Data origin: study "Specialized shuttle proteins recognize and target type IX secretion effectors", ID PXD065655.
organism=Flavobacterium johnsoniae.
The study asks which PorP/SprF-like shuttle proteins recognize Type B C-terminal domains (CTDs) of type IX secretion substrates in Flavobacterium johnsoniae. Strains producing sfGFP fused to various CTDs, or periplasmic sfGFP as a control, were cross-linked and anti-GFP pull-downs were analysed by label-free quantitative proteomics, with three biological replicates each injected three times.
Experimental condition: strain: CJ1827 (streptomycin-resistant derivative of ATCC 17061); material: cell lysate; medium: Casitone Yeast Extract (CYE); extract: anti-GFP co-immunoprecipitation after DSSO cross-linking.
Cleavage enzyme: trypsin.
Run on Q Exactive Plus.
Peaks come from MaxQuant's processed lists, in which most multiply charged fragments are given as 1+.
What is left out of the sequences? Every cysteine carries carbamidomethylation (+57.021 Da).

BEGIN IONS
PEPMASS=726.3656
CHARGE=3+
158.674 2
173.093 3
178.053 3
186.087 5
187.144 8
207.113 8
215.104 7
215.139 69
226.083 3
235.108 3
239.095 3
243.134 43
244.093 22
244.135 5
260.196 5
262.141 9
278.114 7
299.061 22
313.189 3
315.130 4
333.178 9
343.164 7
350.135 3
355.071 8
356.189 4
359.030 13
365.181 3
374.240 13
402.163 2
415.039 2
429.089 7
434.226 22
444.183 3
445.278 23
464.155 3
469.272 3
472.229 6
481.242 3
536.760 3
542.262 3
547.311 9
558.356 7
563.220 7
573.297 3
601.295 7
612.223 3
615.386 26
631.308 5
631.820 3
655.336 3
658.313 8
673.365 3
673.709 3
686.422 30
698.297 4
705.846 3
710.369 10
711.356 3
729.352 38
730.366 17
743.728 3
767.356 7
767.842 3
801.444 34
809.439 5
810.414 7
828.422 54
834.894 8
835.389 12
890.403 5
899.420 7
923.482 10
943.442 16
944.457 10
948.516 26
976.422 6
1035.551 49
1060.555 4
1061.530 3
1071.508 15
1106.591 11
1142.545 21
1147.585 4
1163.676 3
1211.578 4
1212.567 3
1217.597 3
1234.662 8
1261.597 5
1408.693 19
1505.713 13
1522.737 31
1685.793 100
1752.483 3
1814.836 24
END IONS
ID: KGTNAEGAVDQASFDAGIANIK - confident
PTMs: none
Formula: C92H149N27O34
Theoretical neutral mass: 2176.0760 Da
Bonds covered: 15 of 21
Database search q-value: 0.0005
Marked peaks: 244.093 = int. DAG; 260.196 = y2; 313.189 = int. AGIA; 315.130 = int. NAE; 343.164 = int. VDQ; 350.135 = int. SFD; 365.181 = b8++; 374.240 = y3; 402.163 = int. DQAS; 445.278 = y4; 472.229 = b10++; 558.356 = y5; 573.297 = a6; 601.295 = b6; 615.386 = y6; 658.313 = b7; 686.422 = y7; 729.352 = b8; 801.444 = y8; 810.414 = b9-H2O; 828.422 = b9; 943.442 = b10; 948.516 = y9; 1035.551 = y10; 1071.508 = b11; 1106.591 = y11; 1142.545 = b12; 1211.578 = b13-H2O; 1212.567 = b13-NH3; 1234.662 = y12